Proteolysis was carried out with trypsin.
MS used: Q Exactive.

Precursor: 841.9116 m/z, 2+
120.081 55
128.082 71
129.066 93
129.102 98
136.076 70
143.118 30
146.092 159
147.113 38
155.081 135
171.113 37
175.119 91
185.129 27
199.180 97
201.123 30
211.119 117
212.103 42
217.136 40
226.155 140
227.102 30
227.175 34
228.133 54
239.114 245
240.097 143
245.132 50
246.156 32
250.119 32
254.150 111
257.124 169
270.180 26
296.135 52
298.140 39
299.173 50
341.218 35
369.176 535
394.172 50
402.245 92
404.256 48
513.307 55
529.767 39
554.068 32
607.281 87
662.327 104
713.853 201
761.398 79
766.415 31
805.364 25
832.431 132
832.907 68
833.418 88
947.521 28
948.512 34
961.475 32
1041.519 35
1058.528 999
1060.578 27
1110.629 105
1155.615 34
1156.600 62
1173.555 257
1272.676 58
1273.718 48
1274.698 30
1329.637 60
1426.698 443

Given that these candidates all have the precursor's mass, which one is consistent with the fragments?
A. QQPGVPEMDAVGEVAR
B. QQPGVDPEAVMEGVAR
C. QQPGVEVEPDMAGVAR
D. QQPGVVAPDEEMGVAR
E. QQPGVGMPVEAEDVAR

B; QQPGVDPEAVMEGVAR.

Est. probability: 0.99
Identified fragments:
int(AV-28)	143.118
int(PG)	155.081
int(AV)	171.113
y1	175.119
int(PE)	227.102
int(GVA)	228.133
b2-18	239.114
b2-17	240.097
y2	246.156
int(PGV)	254.150
b2	257.124
int(PEA)	298.140
int(PGVD)	369.176
b4-17	394.172
y4	402.245
y10^2	529.767
b6-18	607.281
y6	662.327
y14^2	713.853
y7	761.398
y8	832.431
precursor-18^2	832.907
y9	961.475
y10	1058.528
y11	1173.555
y13	1329.637
y14	1426.698